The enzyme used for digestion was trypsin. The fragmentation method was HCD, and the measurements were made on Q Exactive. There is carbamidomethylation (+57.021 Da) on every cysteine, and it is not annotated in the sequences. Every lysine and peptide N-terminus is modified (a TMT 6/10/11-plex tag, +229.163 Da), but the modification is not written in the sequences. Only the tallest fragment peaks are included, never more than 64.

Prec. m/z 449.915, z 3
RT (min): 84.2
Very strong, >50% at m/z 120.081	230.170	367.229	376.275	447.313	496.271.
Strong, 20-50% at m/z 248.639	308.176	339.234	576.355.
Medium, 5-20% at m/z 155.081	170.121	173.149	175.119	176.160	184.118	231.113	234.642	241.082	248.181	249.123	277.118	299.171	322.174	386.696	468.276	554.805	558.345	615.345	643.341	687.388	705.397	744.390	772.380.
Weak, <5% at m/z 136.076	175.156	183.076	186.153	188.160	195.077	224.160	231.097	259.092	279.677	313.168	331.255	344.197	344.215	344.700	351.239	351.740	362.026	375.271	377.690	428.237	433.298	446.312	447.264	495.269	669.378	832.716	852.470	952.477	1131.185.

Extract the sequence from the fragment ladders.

Precursor (3+) at m/z 449.915: neutral mass 1346.723 Da.

y ladder, read from the C-terminal end, beginning with water plus a proton (19.018):
y1 376.275: +357.257 = K(+229.16)
y2 447.313: +71.038 = A
y3 576.355: +129.042 = E
y4 705.397: +129.042 = E
y5 852.470: +147.073 = F
Gap between the last y ion and the whole peptide (MH+): 495.26 = perhaps E + H, after taking off the terminal +229.16 (order unknown)

b ladder, read from the N-terminal end, beginning with a proton (1.007):
b1 367.229: +366.222 = H with the terminal +229.16
b2 496.271: +129.042 = E
b3 643.341: +147.070 = F
b4 772.380: +129.039 = E
The whole peptide (MH+ - H2O) lies 557.34 above the last b ion, matching residues left unassigned

The matching peptide is HEFEEAK; 1346.724 Da is its calculated mass.

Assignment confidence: very strong
Assigned peaks: 496.27 = b2, 447.31 = y2, 367.23 = b1, 120.08 = imm(F), 230.17 = cleaved tag, 376.28 = y1, 576.36 = y3, 248.64 = b2(2+), 339.23 = a1, 643.34 = b3, 705.40 = y4, 322.17 = b3(2+), 558.35 = y3-18, 468.28 = a2, 184.12 = b1(2+), 687.39 = y4-18, 772.38 = b4, 249.12 = internal EF-28, 386.70 = b4(2+), 615.35 = a3, 744.39 = a4, 241.08 = internal EE-18, 277.12 = internal EF, 259.09 = internal EE, 224.16 = y2(2+), 313.17 = b3-18(2+), 377.69 = b4-18(2+), 852.47 = y5, 279.68 = y3-18(2+), 344.20 = y4-18(2+), 231.10 = internal EE-28